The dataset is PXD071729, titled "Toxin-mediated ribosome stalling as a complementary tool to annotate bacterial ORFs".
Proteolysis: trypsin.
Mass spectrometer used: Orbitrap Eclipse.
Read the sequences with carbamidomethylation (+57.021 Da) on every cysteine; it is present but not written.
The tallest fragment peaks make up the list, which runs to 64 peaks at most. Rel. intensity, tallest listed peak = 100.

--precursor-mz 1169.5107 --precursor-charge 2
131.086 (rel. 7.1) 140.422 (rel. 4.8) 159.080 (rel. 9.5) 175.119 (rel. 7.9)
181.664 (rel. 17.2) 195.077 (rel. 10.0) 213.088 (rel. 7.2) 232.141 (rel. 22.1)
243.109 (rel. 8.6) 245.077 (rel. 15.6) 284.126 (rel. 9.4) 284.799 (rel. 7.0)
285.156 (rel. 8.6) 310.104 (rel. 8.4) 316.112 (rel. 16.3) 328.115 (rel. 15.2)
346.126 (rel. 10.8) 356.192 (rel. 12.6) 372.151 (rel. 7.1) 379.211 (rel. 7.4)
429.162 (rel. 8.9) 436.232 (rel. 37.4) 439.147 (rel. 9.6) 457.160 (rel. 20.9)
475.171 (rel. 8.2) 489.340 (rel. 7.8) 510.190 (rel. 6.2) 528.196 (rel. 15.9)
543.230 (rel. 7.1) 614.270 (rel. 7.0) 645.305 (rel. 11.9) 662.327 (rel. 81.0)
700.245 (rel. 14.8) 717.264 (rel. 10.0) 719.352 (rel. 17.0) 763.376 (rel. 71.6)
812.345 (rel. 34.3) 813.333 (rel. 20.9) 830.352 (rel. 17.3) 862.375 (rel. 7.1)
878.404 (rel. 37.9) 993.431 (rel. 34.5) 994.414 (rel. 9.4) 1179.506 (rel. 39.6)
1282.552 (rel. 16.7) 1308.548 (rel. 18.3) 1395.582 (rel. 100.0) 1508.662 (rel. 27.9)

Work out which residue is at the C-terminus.
R, arginine.

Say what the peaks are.
175.119: y(1), 232.141: y(2), 379.211: y(3), 436.232: y(4), 662.327: y(6), 763.376: y(7), 878.404: y(8), 993.431: y(9), 1179.506: y(10), 1308.548: y(11), 1395.582: y(12), 1508.662: y(13), 346.126: b(3), 475.171: b(4), 717.264: b(7), 830.352: b(8), 645.305: y(6)-NH3, 213.088: b(2)-H2O, 328.115: b(3)-H2O, 457.160: b(4)-H2O, 528.196: b(5)-H2O, 700.245: b(7)-NH3, 812.345: b(8)-H2O, 813.333: b(8)-NH3, 243.109: int AGN, 245.077: int DE, 284.126: int PEG, 285.156: int GNL, 316.112: int DEA, 356.192: int AGNL, 372.151: int EAGN, 429.162: int DDTP

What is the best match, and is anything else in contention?
ETDEAGNLISEWDDTPEGFGR [secure, 99%]